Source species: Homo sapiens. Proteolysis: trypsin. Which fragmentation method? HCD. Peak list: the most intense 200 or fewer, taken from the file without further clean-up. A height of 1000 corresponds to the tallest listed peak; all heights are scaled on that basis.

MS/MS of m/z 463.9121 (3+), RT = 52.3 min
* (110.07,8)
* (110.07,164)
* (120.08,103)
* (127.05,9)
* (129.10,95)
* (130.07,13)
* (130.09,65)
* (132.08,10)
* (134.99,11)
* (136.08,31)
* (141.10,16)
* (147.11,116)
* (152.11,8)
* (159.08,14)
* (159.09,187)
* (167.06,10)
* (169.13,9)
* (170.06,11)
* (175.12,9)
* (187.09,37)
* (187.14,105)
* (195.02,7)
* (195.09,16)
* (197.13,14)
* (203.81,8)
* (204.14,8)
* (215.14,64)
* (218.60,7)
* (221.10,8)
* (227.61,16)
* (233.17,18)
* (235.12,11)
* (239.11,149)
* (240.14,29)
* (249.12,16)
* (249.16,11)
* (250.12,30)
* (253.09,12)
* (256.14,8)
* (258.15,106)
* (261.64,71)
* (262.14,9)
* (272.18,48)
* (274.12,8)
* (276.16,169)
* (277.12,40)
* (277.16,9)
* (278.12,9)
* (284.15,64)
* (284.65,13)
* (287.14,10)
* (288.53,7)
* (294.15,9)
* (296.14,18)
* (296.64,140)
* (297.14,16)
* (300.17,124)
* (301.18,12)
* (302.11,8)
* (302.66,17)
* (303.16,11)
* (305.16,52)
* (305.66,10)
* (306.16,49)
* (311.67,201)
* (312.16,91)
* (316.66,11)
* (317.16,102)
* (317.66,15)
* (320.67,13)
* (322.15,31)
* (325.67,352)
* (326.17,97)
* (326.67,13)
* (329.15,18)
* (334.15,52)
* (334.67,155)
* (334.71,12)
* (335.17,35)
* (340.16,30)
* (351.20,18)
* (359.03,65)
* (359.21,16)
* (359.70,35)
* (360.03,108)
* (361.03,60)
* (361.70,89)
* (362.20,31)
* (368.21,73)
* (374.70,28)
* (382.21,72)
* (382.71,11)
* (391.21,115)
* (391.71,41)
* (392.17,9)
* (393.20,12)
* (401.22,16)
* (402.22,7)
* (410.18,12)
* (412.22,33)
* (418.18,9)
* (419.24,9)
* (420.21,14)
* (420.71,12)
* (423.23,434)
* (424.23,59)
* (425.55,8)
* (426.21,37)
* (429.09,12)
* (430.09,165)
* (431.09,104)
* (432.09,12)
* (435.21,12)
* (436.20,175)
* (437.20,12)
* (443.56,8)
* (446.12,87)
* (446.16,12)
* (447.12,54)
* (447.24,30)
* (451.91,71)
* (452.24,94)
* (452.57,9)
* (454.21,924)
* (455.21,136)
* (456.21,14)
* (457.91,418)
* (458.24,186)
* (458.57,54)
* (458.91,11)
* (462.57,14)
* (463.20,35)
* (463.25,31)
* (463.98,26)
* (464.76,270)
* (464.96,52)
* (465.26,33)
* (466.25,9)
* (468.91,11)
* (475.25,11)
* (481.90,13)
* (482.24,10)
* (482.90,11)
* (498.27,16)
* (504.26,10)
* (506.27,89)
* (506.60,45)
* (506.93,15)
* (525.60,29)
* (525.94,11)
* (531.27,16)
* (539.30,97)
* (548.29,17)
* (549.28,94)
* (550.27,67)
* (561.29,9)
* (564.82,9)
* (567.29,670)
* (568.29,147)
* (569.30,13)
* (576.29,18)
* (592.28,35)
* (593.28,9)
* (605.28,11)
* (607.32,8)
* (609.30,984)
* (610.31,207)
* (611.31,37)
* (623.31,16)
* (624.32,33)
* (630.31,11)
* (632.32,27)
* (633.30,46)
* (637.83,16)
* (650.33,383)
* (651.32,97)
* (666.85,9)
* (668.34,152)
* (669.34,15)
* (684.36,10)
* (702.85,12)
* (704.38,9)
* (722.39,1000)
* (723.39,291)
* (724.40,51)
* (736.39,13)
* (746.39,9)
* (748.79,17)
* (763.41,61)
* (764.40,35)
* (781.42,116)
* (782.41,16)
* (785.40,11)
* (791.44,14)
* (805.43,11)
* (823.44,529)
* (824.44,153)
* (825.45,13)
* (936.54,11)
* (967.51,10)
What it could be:
#1 HTTNLTLWFEK (prob. 99%)
Chemical formula: C65H96N16O18
Calculated monoisotopic mass: 1388.7089 Da
Explained intensity: 76%
Precursor neutral mass: 1388.714 Da
Ions assigned:
ion	m/z
imm H	110.07
imm F	120.08
y1-18	129.10
y1-17	130.09
y1	147.11
imm W	159.09
internal LT-28	187.14
internal LT-18	197.13
internal LT	215.14
b4-18^2	218.60
b2-18	221.10
b4^2	227.61
b2	239.11
internal FE-28	249.12
y2-18	258.15
internal LW-28	272.18
y2	276.16
internal FE	277.12
y2 13C	277.16
internal FE 13C	278.12
b5^2	284.15
b5^2 13C	284.65
y4-17^2	296.64
y4-17^2 13C	297.14
internal LW	300.17
internal LW 13C	301.18
y4^2	305.16
y4^2 13C	305.66
internal WF-28	306.16
a3	312.16
b3-18	322.15
b6-18^2	325.67
b6-18^2 13C	326.17
b6-18^2 13C2	326.67
internal WF	334.15
b6^2	334.67
b6^2 13C	335.17
b3	340.16
y5^2	361.70
y5^2 13C	362.20
b7-18^2	382.21
b7-18^2 13C	382.71
internal TLW	401.22
internal TLW 13C	402.22
y6^2	412.22
y3	423.23
y3 13C	424.23
a4	426.21
b4-18	436.20
b4-18 13C	437.20
internal LWF	447.24
b4	454.21
b4 13C	455.21
b4 13C2	456.21
precursor-18^3	457.91
precursor-18^3 13C	458.24
precursor-18^3 13C2	458.57
precursor-18^3 13C3	458.91
internal WFE	463.20
b8-18^2	475.25
a5	539.30
internal TLWF	548.29
b5-18	549.28
b5	567.29
b5 13C	568.29
b5 13C2	569.30
internal LWFE	576.29
y4-17	592.28
y4-17 13C	593.28
y4	609.30
y4 13C	610.31
y4 13C2	611.31
b6-18	650.33
b6	668.34
b6 13C	669.34
y5-18	704.38
y5	722.39
y5 13C	723.39
b7-18	763.41
b7-17	764.40
b7	781.42
y6-18	805.43
y6	823.44
y6 13C	824.44
y6 13C2	825.45
b8	967.51